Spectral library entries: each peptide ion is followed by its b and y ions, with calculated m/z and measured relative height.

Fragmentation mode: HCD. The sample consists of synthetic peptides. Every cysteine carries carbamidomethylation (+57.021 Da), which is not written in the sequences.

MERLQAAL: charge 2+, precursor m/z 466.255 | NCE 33
132.102	73	y1
203.139	31	y2
261.090	3	b2
329.671	30	b5²⁺
365.189	15	b6²⁺
400.708	1	b7²⁺
417.191	16	b3
530.276	11	b4
658.334	64	b5
671.420	9	y6
729.371	100	b6
800.408	62	b7

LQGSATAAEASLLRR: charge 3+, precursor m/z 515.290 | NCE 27
175.119	1	y1
242.150	10	b2
458.272	1	y8²⁺
493.791	3	y9²⁺
544.315	4	y10²⁺
579.833	4	y11²⁺
623.349	5	y12²⁺
651.860	100	y13²⁺
715.889	12	y14²⁺

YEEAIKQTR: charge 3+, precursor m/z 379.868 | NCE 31
175.119	14	y1
266.664	19	y4²⁺
276.167	22	y2
293.113	14	b2
323.206	16	y5²⁺
358.724	29	y6²⁺
404.225	71	y3
422.156	6	b3
423.246	29	y7²⁺
487.767	42	y8²⁺
493.193	3	b4
532.320	100	y4
645.404	27	y5
716.441	29	y6
845.484	2	y7

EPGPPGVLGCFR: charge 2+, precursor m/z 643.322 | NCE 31
175.119	11	y1
227.103	8	b2
322.187	5	y2
453.237	15	y8²⁺
482.218	5	y3
501.763	57	y9²⁺
530.274	10	y10²⁺
539.240	37	y4
578.800	9	y11²⁺
634.320	5	b7
652.324	63	y5
751.392	21	y6
808.413	35	y7
905.466	100	y8
1002.519	10	y9
1059.540	26	y10

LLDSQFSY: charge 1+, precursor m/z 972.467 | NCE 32
182.081	17	y1
227.175	85	b2
269.113	40	y2
342.202	100	b3
416.182	17	y3
429.234	35	b4
557.293	35	b5
704.361	16	b6
791.393	7	b7

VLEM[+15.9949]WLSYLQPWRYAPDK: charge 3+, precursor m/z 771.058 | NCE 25
147.113	5	y1
213.160	53	b2
342.202	17	b3
359.193	16	y3
489.238	14	b4
516.767	22	y8²⁺
580.796	10	y9²⁺
637.338	12	y10²⁺
675.317	10	b5
718.870	19	y11²⁺
762.386	90	y12²⁺
788.401	9	b6
818.928	62	y13²⁺
875.433	2	b7
911.967	64	y14²⁺
976.990	3	b15²⁺
985.485	43	y15²⁺
1032.526	10	y8
1038.496	3	b8
1050.006	100	y16²⁺
1106.548	14	y17²⁺
1160.585	2	y9
1279.639	5	b10
1523.764	2	y12

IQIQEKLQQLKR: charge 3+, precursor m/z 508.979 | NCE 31
175.119	19	y1
242.150	40	b2
303.214	2	y2
355.234	3	b3
416.298	2	y3
457.301	5	y7²⁺
521.822	10	y8²⁺
544.357	4	y4
585.851	19	y9²⁺
642.393	100	y10²⁺
672.415	5	y5
706.423	22	y11²⁺
740.430	2	b6
785.499	5	y6
913.594	2	y7
1042.637	4	y8

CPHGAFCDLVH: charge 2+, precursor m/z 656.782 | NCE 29
156.077	100	y1
255.145	12	y2
258.091	5	b2
368.229	4	y3
395.150	8	b3
452.171	2	b4
473.171	4	b8²⁺
523.208	2	b5
528.240	96	y9²⁺
576.766	4	y10²⁺
790.355	4	y6
861.392	5	y7
918.414	14	y8
945.334	7	b8
1055.473	10	y9
1058.418	11	b9
1157.487	15	b10